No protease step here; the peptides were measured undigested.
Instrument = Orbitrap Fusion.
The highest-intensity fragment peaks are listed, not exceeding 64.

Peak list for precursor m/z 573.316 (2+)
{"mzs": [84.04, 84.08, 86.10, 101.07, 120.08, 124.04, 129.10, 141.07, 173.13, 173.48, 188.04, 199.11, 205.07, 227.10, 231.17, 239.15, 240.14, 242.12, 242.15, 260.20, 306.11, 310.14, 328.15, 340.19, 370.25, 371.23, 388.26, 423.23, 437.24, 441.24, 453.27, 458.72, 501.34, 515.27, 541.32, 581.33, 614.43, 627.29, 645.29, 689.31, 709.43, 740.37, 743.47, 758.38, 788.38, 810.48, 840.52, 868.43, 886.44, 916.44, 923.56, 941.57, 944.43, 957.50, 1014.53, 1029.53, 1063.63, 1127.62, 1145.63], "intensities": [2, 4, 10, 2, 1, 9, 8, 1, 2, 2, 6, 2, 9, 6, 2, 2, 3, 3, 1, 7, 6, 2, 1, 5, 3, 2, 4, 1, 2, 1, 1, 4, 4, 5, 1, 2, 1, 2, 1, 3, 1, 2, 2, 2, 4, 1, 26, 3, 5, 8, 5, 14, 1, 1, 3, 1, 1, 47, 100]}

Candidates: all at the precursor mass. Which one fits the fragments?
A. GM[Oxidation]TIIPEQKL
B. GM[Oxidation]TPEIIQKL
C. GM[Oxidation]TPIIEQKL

GM[Oxidation]TPEIIQKL, labeled B.

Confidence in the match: near certain, 99%
Fragment annotation: 84.04 (imm. E-H2O), 84.08 (imm. K-NH3), 86.10 (imm. L/I), 101.07 (imm. Q), 141.07 (b2-CH4SO), 205.07 (b2), 242.12 (b3-CH4SO), 260.20 (y2), 306.11 (b3), 310.14 (int. TPE-H2O), 328.15 (int. TPE), 340.19 (int. PEI), 370.25 (y3-H2O), 371.23 (y3-NH3), 388.26 (y3), 441.24 (int. TPEI), 453.27 (int. PEII), 501.34 (y4), 541.32 (parent-CH4SO 2+), 581.33 (int. PEIIQ), 614.43 (y5), 627.29 (b6-H2O), 645.29 (b6), 709.43 (int. PEIIQK), 740.37 (b7-H2O), 743.47 (y6), 758.38 (b7), 840.52 (y7), 868.43 (b8-H2O), 886.44 (b8), 923.56 (y8-H2O), 941.57 (y8), 1014.53 (b9), 1145.63 (parent)
Likely interfering peptide: HLYM[Oxidation]QVQIV, charge 2, m/z 573.80; its peaks: 231.17 (y2), 689.31 (b5), 788.38 (b6), 916.44 (b7), 1029.53 (b8)